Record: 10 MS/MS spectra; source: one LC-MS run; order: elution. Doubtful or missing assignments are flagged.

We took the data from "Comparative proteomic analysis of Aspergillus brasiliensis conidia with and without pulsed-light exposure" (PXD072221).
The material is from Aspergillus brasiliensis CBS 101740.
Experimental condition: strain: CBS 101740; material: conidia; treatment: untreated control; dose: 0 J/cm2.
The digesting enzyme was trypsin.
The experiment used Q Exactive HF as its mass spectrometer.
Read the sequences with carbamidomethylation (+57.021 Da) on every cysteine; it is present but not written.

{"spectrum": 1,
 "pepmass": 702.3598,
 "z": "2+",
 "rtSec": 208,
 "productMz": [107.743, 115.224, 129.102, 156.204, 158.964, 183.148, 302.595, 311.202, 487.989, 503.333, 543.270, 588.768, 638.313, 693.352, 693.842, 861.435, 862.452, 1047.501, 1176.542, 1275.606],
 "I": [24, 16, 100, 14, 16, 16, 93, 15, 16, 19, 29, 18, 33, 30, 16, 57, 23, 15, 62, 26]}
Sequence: KVEADGEGDRTVK
Conf.: 0.90
Fragment assignments:
503.33 y4
861.44 y8
1047.50 y10
1176.54 y11
588.77 y11²⁺
1275.61 y12
638.31 y12²⁺
543.27 b5
129.10 y1-H2O
693.35 parent-H2O²⁺
693.84 parent-NH3²⁺

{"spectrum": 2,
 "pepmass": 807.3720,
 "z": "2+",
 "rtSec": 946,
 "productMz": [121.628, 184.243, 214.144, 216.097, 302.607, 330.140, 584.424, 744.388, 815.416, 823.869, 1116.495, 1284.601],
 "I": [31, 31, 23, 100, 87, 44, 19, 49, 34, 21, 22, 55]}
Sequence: SQNPADADAPQGEVSK
Conf.: 0.90
Fragment assignments:
744.39 y7
815.42 y8
1284.60 y13
216.10 b2
330.14 b3

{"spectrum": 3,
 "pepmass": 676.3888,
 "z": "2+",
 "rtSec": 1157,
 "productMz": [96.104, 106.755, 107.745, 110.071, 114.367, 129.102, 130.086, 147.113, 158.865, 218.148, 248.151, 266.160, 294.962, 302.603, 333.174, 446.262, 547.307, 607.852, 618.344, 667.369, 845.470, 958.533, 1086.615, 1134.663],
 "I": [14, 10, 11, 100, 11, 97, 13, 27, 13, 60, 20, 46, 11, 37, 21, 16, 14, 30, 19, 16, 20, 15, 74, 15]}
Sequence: HKGAINIATIDAK
Conf.: 0.99
Fragment assignments:
147.11 y1
218.15 y2
333.17 y3
446.26 y4
547.31 y5
618.34 y6
845.47 y8
1086.62 y11
607.85 y12²⁺
266.16 b2
129.10 y1-H2O
130.09 y1-NH3
248.15 b2-H2O
110.07 imm H

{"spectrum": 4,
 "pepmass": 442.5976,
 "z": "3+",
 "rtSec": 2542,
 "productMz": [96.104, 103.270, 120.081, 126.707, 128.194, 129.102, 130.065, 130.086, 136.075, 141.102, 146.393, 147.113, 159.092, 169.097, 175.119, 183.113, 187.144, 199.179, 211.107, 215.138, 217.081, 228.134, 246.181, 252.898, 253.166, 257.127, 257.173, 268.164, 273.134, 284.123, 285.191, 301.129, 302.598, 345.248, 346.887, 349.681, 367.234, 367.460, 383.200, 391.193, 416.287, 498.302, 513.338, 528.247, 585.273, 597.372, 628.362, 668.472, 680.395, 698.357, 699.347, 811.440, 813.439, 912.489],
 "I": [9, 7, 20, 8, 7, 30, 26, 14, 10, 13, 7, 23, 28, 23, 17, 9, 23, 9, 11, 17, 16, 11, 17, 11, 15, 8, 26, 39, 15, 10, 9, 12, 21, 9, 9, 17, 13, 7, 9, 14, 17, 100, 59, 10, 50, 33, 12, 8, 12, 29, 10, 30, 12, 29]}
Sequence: IRLDVTDPAVVK
Conf.: 0.99
Fragment assignments:
147.11 y1
246.18 y2
345.25 y3
416.29 y4
513.34 y5
257.17 y5²⁺
628.36 y6
498.30 b4
597.37 b5
813.44 b7
129.10 y1-H2O
130.09 y1-NH3
253.17 b2-NH3
268.16 internal PAV
284.12 internal DPA
367.23 internal PAVV
Looks chimeric with: INWTIIGHSER [z=3] - y1 175.12, b2 228.13, y3 391.19, y5 585.27, y6 698.36, y7 811.44, y8 912.49

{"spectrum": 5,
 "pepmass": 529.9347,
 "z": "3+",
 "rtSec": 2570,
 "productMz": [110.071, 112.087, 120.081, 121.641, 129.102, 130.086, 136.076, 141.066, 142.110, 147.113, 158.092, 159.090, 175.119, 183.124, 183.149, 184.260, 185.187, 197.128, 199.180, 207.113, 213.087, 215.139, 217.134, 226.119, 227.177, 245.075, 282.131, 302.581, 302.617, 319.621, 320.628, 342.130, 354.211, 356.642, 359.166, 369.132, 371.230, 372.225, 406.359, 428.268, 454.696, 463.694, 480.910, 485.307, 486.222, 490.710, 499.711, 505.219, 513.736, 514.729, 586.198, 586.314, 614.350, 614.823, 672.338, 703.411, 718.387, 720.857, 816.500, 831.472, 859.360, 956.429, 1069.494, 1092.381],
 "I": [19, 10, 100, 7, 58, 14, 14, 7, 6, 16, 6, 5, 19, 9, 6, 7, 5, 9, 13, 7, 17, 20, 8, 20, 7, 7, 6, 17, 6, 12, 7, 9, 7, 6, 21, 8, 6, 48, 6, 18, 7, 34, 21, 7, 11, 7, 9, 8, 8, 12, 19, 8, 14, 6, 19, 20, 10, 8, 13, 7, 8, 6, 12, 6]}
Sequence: FPDEEDLKEIPQK
Conf.: 0.99
Fragment assignments:
147.11 y1
372.23 y3
485.31 y4
614.35 y5
428.27 y7²⁺
614.82 y10²⁺
672.34 y11²⁺
720.86 y12²⁺
480.91 y12³⁺
129.10 y1-H2O
130.09 y1-NH3
354.21 y3-H2O
956.43 b8-H2O
217.13 a2
342.13 internal PDE
371.23 internal LKE
586.20 internal PDEED
120.08 imm F

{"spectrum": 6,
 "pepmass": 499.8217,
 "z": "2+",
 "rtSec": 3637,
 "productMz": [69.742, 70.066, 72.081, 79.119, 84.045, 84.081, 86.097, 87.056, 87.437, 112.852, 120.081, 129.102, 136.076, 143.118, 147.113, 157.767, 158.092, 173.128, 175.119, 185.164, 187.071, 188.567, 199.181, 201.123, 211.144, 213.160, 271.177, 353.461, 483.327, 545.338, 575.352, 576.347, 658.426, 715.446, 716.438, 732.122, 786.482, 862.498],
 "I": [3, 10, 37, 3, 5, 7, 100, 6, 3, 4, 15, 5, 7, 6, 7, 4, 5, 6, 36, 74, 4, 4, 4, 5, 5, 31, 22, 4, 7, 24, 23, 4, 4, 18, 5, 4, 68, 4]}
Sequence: LVAGIGSLLR
Conf.: 0.99
Fragment assignments:
175.12 y1
545.34 y5
658.43 y6
715.45 y7
786.48 y8
213.16 b2
158.09 y1-NH3
271.18 y2-NH3
185.16 a2
173.13 internal SL-CO
201.12 internal SL
72.08 imm V
86.10 imm L/I

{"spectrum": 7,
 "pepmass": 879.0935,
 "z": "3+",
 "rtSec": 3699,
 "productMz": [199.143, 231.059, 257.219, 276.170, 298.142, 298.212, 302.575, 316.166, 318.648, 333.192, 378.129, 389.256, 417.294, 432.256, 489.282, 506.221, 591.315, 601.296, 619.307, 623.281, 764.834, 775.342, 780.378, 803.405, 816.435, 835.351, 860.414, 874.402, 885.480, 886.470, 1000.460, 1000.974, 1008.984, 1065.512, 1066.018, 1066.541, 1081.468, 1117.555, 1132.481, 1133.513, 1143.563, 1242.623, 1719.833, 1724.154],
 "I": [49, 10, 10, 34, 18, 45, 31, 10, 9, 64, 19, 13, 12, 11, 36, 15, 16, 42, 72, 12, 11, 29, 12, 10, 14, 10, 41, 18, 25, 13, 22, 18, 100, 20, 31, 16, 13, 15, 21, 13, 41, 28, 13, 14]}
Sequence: DDFKLPAEPENHVEEGPEIGVWK
Conf.: 0.99
Fragment assignments:
333.19 y2
432.26 y3
489.28 y4
885.48 y8
1143.56 y10
1242.62 y11
1719.83 y15
860.41 y15²⁺
1008.98 y18²⁺
1065.51 y19²⁺
231.06 b2
378.13 b3
506.22 b4
619.31 b5
316.17 y2-NH3
1000.46 y18-NH3²⁺
601.30 b5-H2O
591.32 a5
276.17 internal FK
389.26 internal FKL
1066.02 y19²⁺ M+1

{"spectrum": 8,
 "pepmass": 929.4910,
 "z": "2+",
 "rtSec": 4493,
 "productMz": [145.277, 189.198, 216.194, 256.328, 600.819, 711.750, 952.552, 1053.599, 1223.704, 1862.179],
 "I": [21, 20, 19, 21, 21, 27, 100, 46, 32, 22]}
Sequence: SVDTTMGLTPLAGLPGATR
Conf.: 0.60
Fragment assignments:
952.55 y10
1053.60 y11
1223.70 y13

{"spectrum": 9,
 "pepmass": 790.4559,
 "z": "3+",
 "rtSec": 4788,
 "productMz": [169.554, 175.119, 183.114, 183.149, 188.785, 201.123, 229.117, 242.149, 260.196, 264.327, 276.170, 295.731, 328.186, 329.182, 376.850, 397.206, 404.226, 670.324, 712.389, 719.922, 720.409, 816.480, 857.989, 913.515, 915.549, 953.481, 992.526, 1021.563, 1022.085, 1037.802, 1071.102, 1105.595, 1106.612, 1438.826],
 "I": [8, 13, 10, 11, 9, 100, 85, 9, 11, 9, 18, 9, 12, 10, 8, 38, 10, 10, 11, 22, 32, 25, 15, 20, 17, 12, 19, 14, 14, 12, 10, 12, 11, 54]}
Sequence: DIVSIQFKPGQQLVSQDLLLK
Conf.: 0.90
Fragment assignments:
260.20 y2
816.48 y7
915.55 y8
1438.83 y13
719.92 y13²⁺
229.12 b2
328.19 b3
397.21 b4-H2O
913.52 b8-H2O
201.12 a2
242.15 internal IQ
276.17 internal FK
329.18 internal SIQ
404.23 internal QFK

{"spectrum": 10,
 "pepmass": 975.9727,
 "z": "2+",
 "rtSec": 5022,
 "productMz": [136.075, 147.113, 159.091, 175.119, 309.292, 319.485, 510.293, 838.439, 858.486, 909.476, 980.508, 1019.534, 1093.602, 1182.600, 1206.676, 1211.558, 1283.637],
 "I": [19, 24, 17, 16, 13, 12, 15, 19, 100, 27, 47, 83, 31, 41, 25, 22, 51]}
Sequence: VSFGNYTYPIMQDFLR
Conf.: 0.90
Fragment assignments:
175.12 y1
1019.53 y8
1182.60 y9
1283.64 y10
136.08 imm Y